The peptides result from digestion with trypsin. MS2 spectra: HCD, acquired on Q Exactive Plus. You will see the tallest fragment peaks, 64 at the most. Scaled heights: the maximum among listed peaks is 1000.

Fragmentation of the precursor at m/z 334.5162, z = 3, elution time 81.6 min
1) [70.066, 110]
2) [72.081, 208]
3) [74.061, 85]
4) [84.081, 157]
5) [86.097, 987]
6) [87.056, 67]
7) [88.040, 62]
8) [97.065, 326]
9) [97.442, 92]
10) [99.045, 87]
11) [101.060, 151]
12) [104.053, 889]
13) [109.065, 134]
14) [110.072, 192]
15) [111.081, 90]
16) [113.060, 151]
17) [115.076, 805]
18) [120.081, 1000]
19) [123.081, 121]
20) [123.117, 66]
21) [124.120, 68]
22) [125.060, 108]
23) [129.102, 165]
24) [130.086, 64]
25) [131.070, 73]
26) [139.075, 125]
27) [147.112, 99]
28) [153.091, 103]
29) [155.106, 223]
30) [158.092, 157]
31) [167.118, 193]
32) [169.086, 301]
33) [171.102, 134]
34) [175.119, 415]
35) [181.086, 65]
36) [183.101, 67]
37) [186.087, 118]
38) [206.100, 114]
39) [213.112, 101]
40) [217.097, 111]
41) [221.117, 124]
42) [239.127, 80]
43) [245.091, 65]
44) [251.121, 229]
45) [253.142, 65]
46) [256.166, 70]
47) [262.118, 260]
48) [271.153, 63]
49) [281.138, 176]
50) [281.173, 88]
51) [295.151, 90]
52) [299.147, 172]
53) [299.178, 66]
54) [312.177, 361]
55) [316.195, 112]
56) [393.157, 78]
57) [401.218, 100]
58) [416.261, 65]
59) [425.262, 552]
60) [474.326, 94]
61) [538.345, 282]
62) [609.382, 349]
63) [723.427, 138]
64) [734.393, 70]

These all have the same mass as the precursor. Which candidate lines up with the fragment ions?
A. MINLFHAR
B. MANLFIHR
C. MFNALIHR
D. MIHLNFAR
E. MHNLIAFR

Option: C; peptide: MFNALIHR. The b and y ion matches total 1 for A, 3 for B, 7 for C, 1 for D and 1 for E.

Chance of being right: 99%
Fragment matches:
  175.12 y1
  312.18 y2
  425.26 y3
  538.35 y4
  609.38 y5
  723.43 y6
  393.16 b3
  158.09 y1-NH3
  295.15 y2-NH3
  251.12 a2
  186.09 internal NA
  262.12 internal FN
  86.10 immonium L/I
  87.06 immonium N
  104.05 immonium M
  110.07 immonium H
  120.08 immonium F